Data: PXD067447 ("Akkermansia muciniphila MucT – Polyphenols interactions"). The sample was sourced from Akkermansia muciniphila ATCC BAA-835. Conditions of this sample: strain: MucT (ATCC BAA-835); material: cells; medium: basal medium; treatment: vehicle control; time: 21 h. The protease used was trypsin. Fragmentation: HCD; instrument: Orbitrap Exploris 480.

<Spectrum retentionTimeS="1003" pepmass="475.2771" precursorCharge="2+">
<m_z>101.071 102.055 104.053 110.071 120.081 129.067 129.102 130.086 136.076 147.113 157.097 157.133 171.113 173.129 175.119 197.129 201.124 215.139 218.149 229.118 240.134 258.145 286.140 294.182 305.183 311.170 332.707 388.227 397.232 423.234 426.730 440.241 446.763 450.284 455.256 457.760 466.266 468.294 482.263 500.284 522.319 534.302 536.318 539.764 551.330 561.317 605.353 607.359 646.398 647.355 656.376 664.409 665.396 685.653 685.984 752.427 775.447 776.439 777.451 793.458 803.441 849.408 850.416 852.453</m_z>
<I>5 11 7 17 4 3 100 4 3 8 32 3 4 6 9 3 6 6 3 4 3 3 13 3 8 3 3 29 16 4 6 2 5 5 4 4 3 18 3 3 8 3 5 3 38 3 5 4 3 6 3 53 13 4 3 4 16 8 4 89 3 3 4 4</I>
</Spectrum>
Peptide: GVEITRFK, probability 99%
Elemental formula: C43H72N12O12; Share of listed intensity explained: 71%; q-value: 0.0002; Species: Akkermansia muciniphila; Measured neutral mass: 948.540 Da
Peak identities: imm(E) (102.055), imm(F) (120.081), a2 (129.102), y1-NH3 (130.086), y1 (147.113), b2 (157.097), int(IT-H2O) (197.129), int(VE-CO) (201.124), int(IT) (215.139), int(VE) (229.118), a3 (258.145), b3 (286.140), y2 (294.182), y5 2+ (332.707), y6-H2O 2+ (388.227), y6 2+ (397.232), y7 2+ (446.763), y3 (450.284), b5-H2O (482.263), int(EITR) (500.284), y4-NH3 (534.302), y4 (551.330), y5-H2O (646.398), b6 (656.376), y5 (664.409), y6-H2O (775.447), y6 (793.458), b7 (803.441)